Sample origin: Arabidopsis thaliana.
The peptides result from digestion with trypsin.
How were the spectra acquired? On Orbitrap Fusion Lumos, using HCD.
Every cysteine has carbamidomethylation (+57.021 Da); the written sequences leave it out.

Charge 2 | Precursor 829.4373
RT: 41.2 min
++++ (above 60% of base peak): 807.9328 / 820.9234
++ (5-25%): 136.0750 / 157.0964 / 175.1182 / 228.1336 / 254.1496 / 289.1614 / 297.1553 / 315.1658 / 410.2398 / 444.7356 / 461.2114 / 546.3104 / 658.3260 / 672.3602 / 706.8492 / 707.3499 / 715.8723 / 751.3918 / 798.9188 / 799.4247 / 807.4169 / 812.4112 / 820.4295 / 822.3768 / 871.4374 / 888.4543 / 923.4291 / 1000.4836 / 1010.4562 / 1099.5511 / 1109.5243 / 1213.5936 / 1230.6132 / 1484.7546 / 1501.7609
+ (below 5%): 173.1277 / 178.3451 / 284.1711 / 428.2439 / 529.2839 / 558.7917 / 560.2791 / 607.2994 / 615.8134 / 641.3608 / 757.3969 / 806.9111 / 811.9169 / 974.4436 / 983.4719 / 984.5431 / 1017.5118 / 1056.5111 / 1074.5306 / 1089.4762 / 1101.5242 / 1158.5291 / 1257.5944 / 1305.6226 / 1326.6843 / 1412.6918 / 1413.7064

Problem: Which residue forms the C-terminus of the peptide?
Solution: R, that is, arginine.

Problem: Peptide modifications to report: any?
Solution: Yes, the following: carbamylation on the N-terminus.

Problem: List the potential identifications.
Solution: [+43.0058]-LASINVENVETNRR - 0.85

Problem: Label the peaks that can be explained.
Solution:
175.1182	y1
546.3104	y4
888.4543	y7
444.7356	y7^2
1017.5118	y8
558.7917	y9^2
1230.6132	y10
615.8134	y10^2
672.3602	y11^2
715.8723	y12^2
1501.7609	y13
751.3918	y13^2
157.0964	b1
228.1336	b2
315.1658	b3
428.2439	b4
641.3608	b6
1213.5936	b11
529.2839	y4-NH3
658.3260	y5-NH3
757.3969	y6-NH3
871.4374	y7-NH3
1000.4836	y8-NH3
1099.5511	y9-NH3
607.2994	y10-NH3^2
1326.6843	y11-NH3
1413.7064	y12-NH3
707.3499	y12-NH3^2
1484.7546	y13-NH3
297.1553	b3-H2O
410.2398	b4-H2O
820.4295	prec-H2O^2
820.9234	prec-NH3^2

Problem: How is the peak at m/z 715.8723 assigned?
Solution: The signal at m/z 715.8723 is annotated y12^2: the last 12 residues (SINVENVETNRR), charge 2+.

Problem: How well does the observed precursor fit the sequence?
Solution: Calculation gives m/z 829.4344, hence an error of +3.4 ppm.